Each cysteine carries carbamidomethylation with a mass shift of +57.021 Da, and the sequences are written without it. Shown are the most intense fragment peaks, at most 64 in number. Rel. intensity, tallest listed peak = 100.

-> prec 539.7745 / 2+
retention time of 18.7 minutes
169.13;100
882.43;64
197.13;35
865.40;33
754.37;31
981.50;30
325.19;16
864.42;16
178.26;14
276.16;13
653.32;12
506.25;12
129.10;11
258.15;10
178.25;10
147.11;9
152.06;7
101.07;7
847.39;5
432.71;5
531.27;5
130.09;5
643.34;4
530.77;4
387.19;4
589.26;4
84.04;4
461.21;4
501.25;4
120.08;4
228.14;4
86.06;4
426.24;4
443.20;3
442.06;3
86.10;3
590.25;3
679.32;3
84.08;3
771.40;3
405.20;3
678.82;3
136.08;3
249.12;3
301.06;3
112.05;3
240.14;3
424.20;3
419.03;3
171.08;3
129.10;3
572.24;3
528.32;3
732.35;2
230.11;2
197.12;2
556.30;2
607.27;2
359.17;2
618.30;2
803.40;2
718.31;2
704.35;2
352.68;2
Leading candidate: PVQTFTEEK (99%)
Molecular formula: C48H75N11O17 | Calculated monoisotopic mass: 1077.5342 Da | Precursor error: +0.2 ppm | Bonds covered: 8 of 8 | Observed mass: 1077.534 Da
Fragment matches: 84.04 is immonium E-H2O, 84.08 is immonium K-NH3, 101.07 is immonium Q, 120.08 is immonium F, 129.10 is y1-H2O, 130.09 is y1-NH3, 147.11 is y1, 169.13 is a2, 197.13 is b2, 228.14 is internal VQ, 230.11 is internal QT, 249.12 is internal TF, 258.15 is y2-H2O, 276.16 is y2, 325.19 is b3, 387.19 is y3-H2O, 405.20 is y3, 426.24 is b4, 432.71 is y7-H2O 2+, 506.25 is y4, 530.77 is precursor-H2O 2+, 531.27 is precursor-NH3 2+, 653.32 is y5, 754.37 is y6, 803.40 is b7, 864.42 is y7-H2O, 865.40 is y7-NH3, 882.43 is y7, 981.50 is y8

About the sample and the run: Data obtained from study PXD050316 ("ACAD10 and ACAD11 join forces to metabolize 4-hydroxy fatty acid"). Sample species: Homo sapiens. Experimental condition: material: cell lysate affinity pull-down; extract: anti-HA pull-down. Cleaved with trypsin. Mass spectrometer Orbitrap Fusion Lumos, fragmentation HCD.